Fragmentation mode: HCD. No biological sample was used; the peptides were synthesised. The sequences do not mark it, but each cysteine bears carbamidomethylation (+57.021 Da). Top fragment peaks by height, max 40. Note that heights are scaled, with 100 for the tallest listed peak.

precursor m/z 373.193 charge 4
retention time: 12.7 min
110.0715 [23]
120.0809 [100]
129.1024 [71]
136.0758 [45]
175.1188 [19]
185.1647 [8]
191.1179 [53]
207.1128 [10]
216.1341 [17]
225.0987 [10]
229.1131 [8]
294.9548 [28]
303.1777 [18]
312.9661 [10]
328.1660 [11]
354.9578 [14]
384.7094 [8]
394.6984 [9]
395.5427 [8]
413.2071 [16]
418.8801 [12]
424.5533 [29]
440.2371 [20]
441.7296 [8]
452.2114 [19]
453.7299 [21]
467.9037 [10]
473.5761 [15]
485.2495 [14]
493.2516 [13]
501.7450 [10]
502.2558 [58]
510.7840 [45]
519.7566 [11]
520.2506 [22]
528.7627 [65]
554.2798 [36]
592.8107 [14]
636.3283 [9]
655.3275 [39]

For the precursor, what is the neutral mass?
It comes to 1488.743 Da, via (m/z − 1.00728) × 4.

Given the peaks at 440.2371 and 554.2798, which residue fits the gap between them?
A gap of 114.0427 fits asparagine (N), residue mass 114.0429.

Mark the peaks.
y1 +R 175.1188, y2 +Q 303.1777, y3 +H 440.2371, y4 +N 554.2798, y5 +T 655.3275, y5++ 328.1660, y6++ +L 384.7094, y7++ +N 441.7296, y8++ +S 485.2495, y9++ +S 528.7627, y10++ +K 592.8107, y10+++ 395.5427, y11++ +S 636.3283, y11+++ 424.5533, y12+++ +F 473.5761, y9-H2O++ 519.7566, y9-NH3++ 520.2506, a2 191.1179, int SK 216.1341, imm H 110.0715, imm F 120.0809

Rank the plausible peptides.
#1 AFSKSSNLTNHQR (confidence 99%)

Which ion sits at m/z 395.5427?
What appears at m/z 395.5427 is y10+++, namely the last 10 residues (KSSNLTNHQR), charge 3+.

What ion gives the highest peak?
At m/z 120.0809 the ion is imm F, which denotes the immonium ion of phenylalanine.

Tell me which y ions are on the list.
y1, y2, y3, y4, y5, y6, y7, y8, y9, y10, y11 and y12.